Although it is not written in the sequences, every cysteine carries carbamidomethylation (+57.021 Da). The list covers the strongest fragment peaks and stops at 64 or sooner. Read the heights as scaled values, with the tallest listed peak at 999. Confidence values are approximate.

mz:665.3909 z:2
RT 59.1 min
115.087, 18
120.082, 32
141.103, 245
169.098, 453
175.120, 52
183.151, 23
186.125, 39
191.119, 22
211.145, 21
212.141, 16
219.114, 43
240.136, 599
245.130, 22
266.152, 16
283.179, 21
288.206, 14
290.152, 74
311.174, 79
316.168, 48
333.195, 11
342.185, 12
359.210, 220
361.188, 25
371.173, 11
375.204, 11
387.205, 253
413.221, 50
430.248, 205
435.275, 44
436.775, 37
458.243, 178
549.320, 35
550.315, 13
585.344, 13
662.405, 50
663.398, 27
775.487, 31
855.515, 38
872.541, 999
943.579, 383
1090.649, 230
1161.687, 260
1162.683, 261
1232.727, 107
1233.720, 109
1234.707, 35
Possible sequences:
- PAAFAPILNFLR 99%
Chemical formula: C65H100N16O14 | Monoisotopic mass: 1328.7605 Da | Error: +5.1 ppm | Explained intensity: 94% | Bond coverage: 11 of 11 | From protein: BTB/POZ domain-containing protein KCTD3 (KCTD3, Q9Y597) | Protein positions: 68-79 | Order not shown by the fragments: none
Peak annotations: F immonium (120.08); a2 (141.10); b2 (169.10); y1 (175.12); internal PI-CO (183.15); internal AF-CO (191.12); internal PI (211.15); a3 (212.14); internal AF (219.11); b3 (240.14); y2 (288.21); internal AAF (290.15); internal FAP (316.17); a4 (359.21); internal AAFA (361.19); internal LNF (375.20); b4 (387.21); a5 (430.25); y3 (435.28); y7++ (436.78); b5 (458.24); y4 (549.32); internal PILNF (585.34); y5 (662.41); y6 (775.49); y7-NH3 (855.52); y7 (872.54); y8 (943.58); y9 (1090.65); y10 (1161.69); y10 iso1 (1162.68); y11 (1232.73); y11 iso1 (1233.72)

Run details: Sampled organism(s): Homo sapiens. Fragmentation = HCD.